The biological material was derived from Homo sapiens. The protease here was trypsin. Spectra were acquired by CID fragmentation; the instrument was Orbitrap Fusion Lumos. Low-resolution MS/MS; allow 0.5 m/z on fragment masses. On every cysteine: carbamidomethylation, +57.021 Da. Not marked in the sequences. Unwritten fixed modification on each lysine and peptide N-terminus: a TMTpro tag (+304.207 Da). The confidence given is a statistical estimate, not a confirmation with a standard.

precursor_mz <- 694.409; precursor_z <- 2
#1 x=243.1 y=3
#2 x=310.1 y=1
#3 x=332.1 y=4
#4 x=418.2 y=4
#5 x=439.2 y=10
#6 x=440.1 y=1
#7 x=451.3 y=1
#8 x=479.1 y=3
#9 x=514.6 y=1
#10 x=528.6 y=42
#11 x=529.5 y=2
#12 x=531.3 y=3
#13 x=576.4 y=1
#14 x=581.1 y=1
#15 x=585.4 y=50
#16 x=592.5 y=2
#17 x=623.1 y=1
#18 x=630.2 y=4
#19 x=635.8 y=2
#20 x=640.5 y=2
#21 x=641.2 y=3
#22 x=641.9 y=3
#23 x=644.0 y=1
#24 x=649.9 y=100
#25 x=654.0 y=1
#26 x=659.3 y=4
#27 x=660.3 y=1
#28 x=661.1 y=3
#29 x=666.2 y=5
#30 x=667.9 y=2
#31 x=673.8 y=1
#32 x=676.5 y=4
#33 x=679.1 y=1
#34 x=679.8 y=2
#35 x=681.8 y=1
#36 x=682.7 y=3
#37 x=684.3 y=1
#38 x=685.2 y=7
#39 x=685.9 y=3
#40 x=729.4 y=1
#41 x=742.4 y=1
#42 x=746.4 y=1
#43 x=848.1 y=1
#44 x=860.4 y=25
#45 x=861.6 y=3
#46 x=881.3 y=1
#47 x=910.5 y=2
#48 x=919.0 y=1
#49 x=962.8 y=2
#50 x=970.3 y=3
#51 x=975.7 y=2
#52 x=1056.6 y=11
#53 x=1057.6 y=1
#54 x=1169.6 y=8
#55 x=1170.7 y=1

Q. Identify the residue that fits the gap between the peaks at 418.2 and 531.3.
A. A residue mass of 113.1, that of leucine or isoleucine (L/I), matches the observed gap of 113.1.

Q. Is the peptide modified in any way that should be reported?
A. The answer is no.

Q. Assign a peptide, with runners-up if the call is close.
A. LLQSNPVLEA
Probability correct: 99%

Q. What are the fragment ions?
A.
860.4	b5
1056.6	b7
1169.6	b8
418.2	b1
659.3	b3
332.1	y3
641.2	b3-H2O
861.6	b5 isotope
970.3	y9
531.3	b2
660.3	b3 isotope
1170.7	b8 isotope
1057.6	b7 isotope

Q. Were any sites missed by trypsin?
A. Zero missed sites.